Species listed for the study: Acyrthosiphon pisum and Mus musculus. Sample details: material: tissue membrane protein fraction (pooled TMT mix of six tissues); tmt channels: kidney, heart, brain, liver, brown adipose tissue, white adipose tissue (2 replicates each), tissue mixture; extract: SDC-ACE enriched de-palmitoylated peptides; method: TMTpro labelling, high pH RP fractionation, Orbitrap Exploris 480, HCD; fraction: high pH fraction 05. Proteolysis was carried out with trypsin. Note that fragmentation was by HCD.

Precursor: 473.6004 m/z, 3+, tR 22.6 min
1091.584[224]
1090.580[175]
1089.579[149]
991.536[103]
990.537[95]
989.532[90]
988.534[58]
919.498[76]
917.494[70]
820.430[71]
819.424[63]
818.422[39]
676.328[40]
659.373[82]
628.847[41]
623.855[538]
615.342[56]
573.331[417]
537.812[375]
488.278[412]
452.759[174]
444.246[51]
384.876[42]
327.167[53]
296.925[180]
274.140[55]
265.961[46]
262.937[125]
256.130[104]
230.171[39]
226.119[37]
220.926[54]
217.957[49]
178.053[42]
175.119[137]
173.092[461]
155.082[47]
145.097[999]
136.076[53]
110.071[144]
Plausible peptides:
1) TATAVAHC(+57.02)K(+304.21)R, confident, 99%
Mods: carbamidomethylation on C8 and a TMTpro tag on K9 | Formula: C53[13C]7H104N18[15N]2O17S | Theoretical neutral mass: 1417.7785 Da | Backbone bonds with an ion: 7 of 9 | From protein: Small ribosomal subunit protein uS9 (Rps16, P14131) | Organism: Mus musculus | Order not fixed by the main ion series: H7-K9
Interpreted peaks:
* 110.071 = H immonium
* 145.097 = a2
* 155.082 = b2-H2O
* 173.092 = b2
* 175.119 = y1
* 256.130 = b3-H2O
* 274.140 = b3
* 327.167 = b4-H2O
* 444.246 = b5
* 452.759 = y4++
* 488.278 = y5++
* 537.812 = y6++
* 573.331 = y7++
* 615.342 = y8-NH3++
* 623.855 = y8++
* 659.373 = y9++